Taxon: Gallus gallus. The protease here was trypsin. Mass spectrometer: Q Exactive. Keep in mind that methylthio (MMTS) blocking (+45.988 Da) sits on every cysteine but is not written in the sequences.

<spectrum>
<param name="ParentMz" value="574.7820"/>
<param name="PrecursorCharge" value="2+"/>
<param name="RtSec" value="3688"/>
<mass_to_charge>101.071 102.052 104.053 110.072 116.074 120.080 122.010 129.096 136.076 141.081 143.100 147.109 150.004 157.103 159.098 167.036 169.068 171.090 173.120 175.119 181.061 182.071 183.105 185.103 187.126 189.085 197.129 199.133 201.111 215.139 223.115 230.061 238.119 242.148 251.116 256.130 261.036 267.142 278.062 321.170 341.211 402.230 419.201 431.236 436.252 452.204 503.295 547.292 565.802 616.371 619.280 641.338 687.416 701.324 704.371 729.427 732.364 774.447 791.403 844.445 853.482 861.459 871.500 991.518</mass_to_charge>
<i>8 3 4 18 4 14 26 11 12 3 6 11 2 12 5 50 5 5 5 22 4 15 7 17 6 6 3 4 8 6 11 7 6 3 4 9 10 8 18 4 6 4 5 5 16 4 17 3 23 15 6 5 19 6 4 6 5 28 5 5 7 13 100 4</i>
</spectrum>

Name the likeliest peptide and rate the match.
CQPSAITLNR - near certain

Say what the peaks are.
y1 175.12
y4 503.30
y6 687.42
y7 774.45
y8 871.50
y8++ 436.25
b2 278.06
y8-H2O 853.48
b2-NH3 261.04
a1 122.01
int. IT-H2O 197.13
int. IT 215.14
int. PSA-H2O 238.12
int. PSA 256.13
imm. Q 101.07
Probable second peptide in the scan: RFDEAIQLR [z=2] - b3 419.20, b5 619.28, y6 729.43, b6 732.36, y8 991.52